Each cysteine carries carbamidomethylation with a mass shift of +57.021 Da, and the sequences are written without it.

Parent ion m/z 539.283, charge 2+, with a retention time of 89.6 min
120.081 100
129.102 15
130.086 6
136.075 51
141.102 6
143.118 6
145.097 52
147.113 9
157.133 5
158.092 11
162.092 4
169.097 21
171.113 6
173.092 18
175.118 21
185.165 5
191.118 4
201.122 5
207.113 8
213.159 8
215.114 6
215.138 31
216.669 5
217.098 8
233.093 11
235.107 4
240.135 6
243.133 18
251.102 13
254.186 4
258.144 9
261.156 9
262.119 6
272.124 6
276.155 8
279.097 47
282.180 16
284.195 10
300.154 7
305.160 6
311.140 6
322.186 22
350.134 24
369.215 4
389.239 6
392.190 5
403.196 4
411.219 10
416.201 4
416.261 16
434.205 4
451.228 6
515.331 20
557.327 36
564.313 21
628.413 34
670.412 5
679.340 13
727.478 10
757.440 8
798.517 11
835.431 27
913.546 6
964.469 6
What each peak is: 120.08 -> imm(F) | 158.09 -> y1-NH3 | 175.12 -> y1 | 215.14 -> a2 | 243.13 -> b2 | 272.12 -> int GVD | 300.15 -> b3 | 305.16 -> y2-NH3 | 322.19 -> y2 | 434.21 -> y3-NH3 | 451.23 -> y3 | 564.31 -> y4 | 679.34 -> y5 | 835.43 -> y7 | 964.47 -> y8
Proposed sequence: LEGVDLEFR
Estimated probability: 99%
Other contenders: -
Modifications: none
Molecular formula: C48H76N12O16
Monoisotopic mass: 1076.5502 Da
Cleavages seen: 8 of 8
Source protein: ATP-dependent Clp protease ATP-binding subunit ClpX (clpX, B4EU54)
Neutral mass: 1076.551 Da
Order taken from the database: none
Looks chimeric with: YDAVLVAIGR (2+), giving 279.10 -> b2 | 350.13 -> b3 | 416.26 -> y4 | 515.33 -> y5 | 628.41 -> y6 | 727.48 -> y7 | 798.52 -> y8 | 913.55 -> y9

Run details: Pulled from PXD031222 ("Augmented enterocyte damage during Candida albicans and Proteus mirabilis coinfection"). Species in the dataset: Candida albicans and Proteus mirabilis HI4320. The sample: strain: HI4320; medium: KBM cell culture medium; treatment: none (unconditioned medium); time: 5 h. The proteins had been digested by trypsin. MS instrument: Q Exactive HF.